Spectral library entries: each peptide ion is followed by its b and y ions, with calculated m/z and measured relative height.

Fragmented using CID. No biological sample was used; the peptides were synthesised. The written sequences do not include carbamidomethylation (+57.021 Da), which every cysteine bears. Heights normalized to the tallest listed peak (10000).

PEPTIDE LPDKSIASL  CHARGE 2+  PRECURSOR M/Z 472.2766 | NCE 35
(830.462;1630) (y8)
(812.451;997) (b8)
(733.409;1556) (y7)
(725.419;2146) (b7)
(654.382;551) (b6)
(618.382;190) (y6)
(541.298;91) (b5)
(490.287;49) (y5)
(454.266;490) (b4)
(415.735;10000) (y8++)
(406.729;1203) (b8++)
(403.255;45) (y4)
(367.208;10) (y7++)
(363.213;76) (b7++)
(326.171;105) (b3)
(309.695;1) (y6++)
(290.171;244) (y3)
(271.153;2) (b5++)
(219.134;1305) (y2)
(211.144;332) (b2)
(132.102;1) (y1)

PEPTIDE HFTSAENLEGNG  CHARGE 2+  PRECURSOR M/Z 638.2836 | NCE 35
(1086.485;1340) (b10)
(1029.464;4275) (b9)
(991.433;48) (y10)
(900.421;4641) (b8)
(890.385;396) (y9)
(803.353;230) (y8)
(787.337;1898) (b7)
(732.316;558) (y7)
(673.294;2006) (b6)
(603.273;1718) (y6)
(600.768;10000) (b11++)
(544.251;3372) (b5)
(543.746;3372) (b10++)
(515.235;5190) (b9++)
(489.230;727) (y5)
(473.214;315) (b4)
(450.714;1572) (b8++)
(386.182;286) (b3)
(376.146;1141) (y4)
(337.151;165) (b6++)
(285.135;116) (b2)
(247.104;989) (y3)
(190.082;97) (y2)

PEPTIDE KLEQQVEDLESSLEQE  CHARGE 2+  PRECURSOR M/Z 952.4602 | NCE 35
(1775.818;61) (y15)
(1662.734;215) (y14)
(1628.801;4949) (b14)
(1533.692;461) (y13)
(1499.759;4238) (b13)
(1405.633;380) (y12)
(1386.675;2306) (b12)
(1299.643;2969) (b11)
(1277.574;939) (y11)
(1212.611;10000) (b10)
(1178.506;2367) (y10)
(1083.568;5425) (b9)
(1049.463;1643) (y9)
(970.484;2239) (b8)
(934.436;3813) (y8)
(878.934;5435) (b15++)
(855.457;3433) (b7)
(821.352;3665) (y7)
(814.904;3040) (b14++)
(750.383;878) (b13++)
(726.414;3635) (b6)
(693.841;320) (b12++)
(692.310;3506) (y6)
(650.325;150) (b11++)
(627.346;942) (b5)
(606.809;397) (b10++)
(605.278;1072) (y5)
(542.288;132) (b9++)
(518.246;793) (y4)
(499.287;339) (b4)
(485.746;92) (b8++)
(405.162;704) (y3)
(371.229;764) (b3)
(276.119;395) (y2)

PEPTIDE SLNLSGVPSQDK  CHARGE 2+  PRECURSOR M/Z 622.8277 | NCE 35
(1098.543;135) (b11)
(1044.532;798) (y10)
(983.516;272) (b10)
(930.489;778) (y9)
(855.457;60) (b9)
(817.405;3904) (y8)
(768.425;80) (b8)
(730.373;2917) (y7)
(673.352;630) (y6)
(671.372;3513) (b7)
(579.312;43) (y11++)
(574.283;10000) (y5)
(572.304;310) (b6)
(522.770;1332) (y10++)
(515.282;1010) (b5)
(477.230;162) (y4)
(428.250;1111) (b4)
(390.198;65) (y3)
(337.179;4) (y6++)
(315.166;809) (b3)
(262.140;160) (y2)
(201.123;146) (b2)

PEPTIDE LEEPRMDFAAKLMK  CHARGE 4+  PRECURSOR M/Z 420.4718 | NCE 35
(1307.696;1) (y11)
(1160.541;71) (b10)
(1089.503;33) (b9)
(1054.542;3) (y9)
(1018.466;15) (b8)
(923.502;17) (y8)
(871.398;45) (b7)
(808.475;86) (y7)
(783.394;5) (y13++)
(766.884;3) (b13++)
(756.371;11) (b6)
(701.363;597) (b12++)
(661.407;452) (y6)
(654.352;2812) (y11++)
(644.821;264) (b11++)
(625.330;57) (b5)
(605.825;41) (y10++)
(590.369;1554) (y5)
(580.774;255) (b10++)
(545.255;323) (b9++)
(527.775;162) (y9++)
(522.599;10000) (y13+++)
(519.332;421) (y4)
(511.592;894) (b13+++)
(509.737;295) (b8++)
(469.229;31) (b4)
(467.911;348) (b12+++)
(462.255;270) (y8++)
(436.570;807) (y11+++)
(436.203;807) (b7++)
(430.217;9) (b11+++)
(391.237;672) (y3)
(378.689;98) (b6++)
(372.177;3228) (b3)
(352.186;73) (y9+++)
(331.207;388) (y6++)
(313.169;73) (b5++)
(308.505;86) (y8+++)
(295.688;245) (y5++)
(278.153;198) (y2)
(270.163;20) (y7+++)
(260.170;222) (y4++)
(243.134;5957) (b2)
(221.140;32) (y6+++)
(197.461;426) (y5+++)
(196.122;81) (y3++)
(147.113;438) (y1)
(139.580;4) (y2++)

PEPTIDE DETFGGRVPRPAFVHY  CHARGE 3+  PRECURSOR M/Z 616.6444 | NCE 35
(1115.559;11) (b10)
(1085.589;11) (y9)
(986.521;17) (y8)
(889.468;28) (y7)
(862.405;89) (b8)
(833.926;5898) (b15++)
(802.428;883) (y14++)
(765.397;10000) (b14++)
(763.337;108) (b7)
(751.904;4307) (y13++)
(733.367;267) (y6)
(715.862;2189) (b13++)
(678.370;259) (y12++)
(649.859;97) (y11++)
(642.328;197) (b12++)
(636.314;376) (y5)
(621.349;9) (y10++)
(607.236;344) (b6)
(606.810;97) (b11++)
(565.277;91) (y4)
(558.283;955) (b10++)
(550.214;408) (b5)
(543.298;122) (y9++)
(493.764;46) (y8++)
(480.233;52) (b9++)
(445.238;21) (y7++)
(431.706;31) (b8++)
(418.208;73) (y3)
(382.172;7) (b7++)
(367.187;18) (y6++)
(346.124;64) (b3)
(319.140;572) (y2)
(283.142;3) (y4++)
(245.077;148) (b2)
(182.081;266) (y1)

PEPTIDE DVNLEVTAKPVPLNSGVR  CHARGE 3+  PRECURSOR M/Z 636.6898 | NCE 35
(1376.778;33) (b13)
(1166.642;1957) (b11)
(1067.573;28) (b10)
(1066.637;56) (y10)
(970.520;3289) (b9)
(938.542;8359) (y9)
(847.483;10000) (y16++)
(842.425;4226) (b8)
(841.489;662) (y8)
(790.462;2556) (y15++)
(789.430;246) (b15++)
(771.388;1069) (b7)
(745.914;292) (b14++)
(742.421;8052) (y7)
(733.920;7339) (y14++)
(688.893;602) (b13++)
(670.341;5015) (b6)
(669.399;5723) (y13++)
(645.368;538) (y6)
(632.351;74) (b12++)
(619.864;4910) (y12++)
(583.824;2241) (b11++)
(571.272;2812) (b5)
(569.341;3108) (y11++)
(534.290;2480) (b10++)
(533.822;2808) (y10++)
(532.284;1630) (y5)
(485.764;4341) (b9++)
(469.775;6333) (y9++)
(442.230;1765) (b4)
(421.248;107) (y8++)
(418.241;271) (y4)
(371.714;3972) (y7++)
(331.209;360) (y3)
(329.146;1882) (b3)
(323.188;23) (y6++)
(274.187;95) (y2)
(266.646;27) (y5++)
(215.103;770) (b2)

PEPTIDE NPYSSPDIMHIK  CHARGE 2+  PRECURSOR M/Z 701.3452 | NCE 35
(1287.640;78) (y11)
(1255.578;1453) (b11)
(1190.587;1721) (y10)
(1142.494;1084) (b10)
(1027.524;10000) (y9)
(1005.435;625) (b9)
(940.492;6855) (y8)
(874.394;760) (b8)
(853.460;9937) (y7)
(761.310;937) (b7)
(756.407;326) (y6)
(646.283;285) (b6)
(644.324;6895) (y11++)
(641.380;2048) (y5)
(628.292;1559) (b11++)
(595.797;4849) (y10++)
(571.750;1186) (b10++)
(549.230;596) (b5)
(528.296;1669) (y4)
(514.266;1148) (y9++)
(470.750;1142) (y8++)
(462.198;2216) (b4)
(427.234;383) (y7++)
(397.256;1059) (y3)
(378.707;19) (y6++)
(375.166;2617) (b3)
(260.197;246) (y2)
(212.103;305) (b2)

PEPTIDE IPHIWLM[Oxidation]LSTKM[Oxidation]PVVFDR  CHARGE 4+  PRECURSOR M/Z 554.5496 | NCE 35
(1336.745;262) (b11)
(1208.650;36) (b10)
(1108.582;9) (y9)
(1107.602;16) (b9)
(1051.550;5) (y17++)
(1021.036;106) (b17++)
(1020.570;106) (b8)
(1007.534;13) (y8)
(1003.024;28) (y16++)
(963.523;86) (b16++)
(934.494;85) (y15++)
(907.486;386) (b7)
(889.988;102) (b15++)
(879.439;194) (y7)
(877.952;34) (y14++)
(760.450;435) (b6)
(742.394;2007) (b12++)
(732.404;560) (y6)
(728.370;623) (y12++)
(669.018;1093) (y16+++)
(668.876;1093) (b11++)
(654.853;1644) (y11++)
(647.366;672) (b5)
(642.684;233) (b16+++)
(635.351;321) (y5)
(604.828;261) (b10++)
(598.311;1582) (y10++)
(585.637;592) (y14+++)
(554.795;26) (y9++)
(536.283;10000) (y4)
(527.616;1758) (b13+++)
(510.789;1260) (b8++)
(504.271;434) (y8++)
(495.265;454) (b12+++)
(485.916;581) (y12+++)
(461.287;219) (b4)
(454.247;1432) (b7++)
(446.253;411) (b11+++)
(440.223;780) (y7++)
(437.214;1604) (y3)
(399.210;183) (y10+++)
(380.729;95) (b6++)
(370.199;120) (y9+++)
(366.706;407) (y6++)
(348.203;134) (b3)
(336.516;77) (y8+++)
(324.187;157) (b5++)
(318.179;90) (y5++)
(290.146;165) (y2)
(268.645;176) (y4++)
(231.147;80) (b4++)
(219.111;96) (y3++)
(211.144;213) (b2)
(175.119;128) (y1)
(174.605;18) (b3++)

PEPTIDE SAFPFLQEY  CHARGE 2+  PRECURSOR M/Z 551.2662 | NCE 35
(943.456;328) (y7)
(920.451;3538) (b8)
(796.388;10000) (y6)
(791.409;3176) (b7)
(699.335;698) (y5)
(663.350;8438) (b6)
(552.266;65) (y4)
(439.182;7515) (y3)
(403.198;878) (b4)
(311.124;2308) (y2)
(306.145;4192) (b3)
(182.081;2460) (y1)
(159.076;65) (b2)

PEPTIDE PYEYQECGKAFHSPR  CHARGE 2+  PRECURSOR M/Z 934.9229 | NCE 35
(1771.786;19) (y14)
(1694.727;216) (b14)
(1608.722;451) (y13)
(1597.674;2871) (b13)
(1510.642;5610) (b12)
(1479.680;2440) (y12)
(1373.583;3330) (b11)
(1316.616;3684) (y11)
(1226.515;3301) (b10)
(1188.558;7710) (y10)
(1155.478;3386) (b9)
(1059.515;8950) (y9)
(1027.383;565) (b8)
(970.361;1428) (b7)
(899.485;6475) (y8)
(886.396;3662) (y14++)
(847.867;212) (b14++)
(842.463;1781) (y7)
(810.330;2642) (b6)
(804.865;6191) (y13++)
(799.341;186) (b13++)
(755.825;296) (b12++)
(740.344;6504) (y12++)
(714.368;10000) (y6)
(687.295;99) (b11++)
(681.288;1669) (b5)
(658.812;530) (y11++)
(643.331;7651) (y5)
(613.761;81) (b10++)
(594.783;280) (y10++)
(553.229;1659) (b4)
(530.261;356) (y9++)
(496.263;3779) (y4)
(450.246;27) (y8++)
(390.166;2690) (b3)
(359.204;3625) (y3)
(272.172;848) (y2)
(261.123;136) (b2)

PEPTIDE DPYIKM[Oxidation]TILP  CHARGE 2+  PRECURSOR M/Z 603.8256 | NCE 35
(1091.617;8535) (y9)
(1091.581;8535) (b9)
(994.564;138) (y8)
(978.496;5259) (b8)
(865.412;240) (b7)
(831.501;456) (y7)
(764.365;228) (b6)
(718.417;1166) (y6)
(617.329;107) (b5)
(590.322;309) (y5)
(546.312;10000) (y9++)
(546.294;10000) (b9++)
(497.786;437) (y8++)
(489.752;2136) (b8++)
(489.234;1150) (b4)
(443.286;96) (y4)
(433.210;146) (b7++)
(416.254;124) (y7++)
(376.150;626) (b3)
(342.239;157) (y3)
(309.168;23) (b5++)
(229.155;1860) (y2)
(213.087;133) (b2)

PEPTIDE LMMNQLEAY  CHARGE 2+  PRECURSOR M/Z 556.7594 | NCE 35
(999.427;89) (y8)
(931.438;10000) (b8)
(868.387;478) (y7)
(860.400;7793) (b7)
(737.346;1898) (y6)
(731.358;4021) (b6)
(623.304;681) (y5)
(618.274;5107) (b5)
(495.245;5161) (y4)
(490.215;1830) (b4)
(382.161;2422) (y3)
(376.172;942) (b3)
(253.118;3838) (y2)
(245.132;844) (b2)
(182.081;3240) (y1)

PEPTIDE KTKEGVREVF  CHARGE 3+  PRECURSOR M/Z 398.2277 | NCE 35
(963.526;1) (y8)
(928.521;23) (b8)
(835.431;521) (y7)
(799.478;183) (b7)
(706.388;549) (y6)
(649.367;164) (y5)
(643.377;23) (b6)
(550.298;831) (y4)
(544.309;82) (b5)
(532.790;10000) (y9++)
(514.298;9517) (b9++)
(487.287;244) (b4)
(482.267;410) (y8++)
(464.764;783) (b8++)
(400.243;362) (b7++)
(358.245;171) (b3)
(353.698;256) (y6++)
(322.192;502) (b6++)
(272.658;77) (b5++)
(265.155;490) (y2)
(244.147;56) (b4++)
(230.150;395) (b2)
(166.086;4922) (y1)
(115.579;10) (b2++)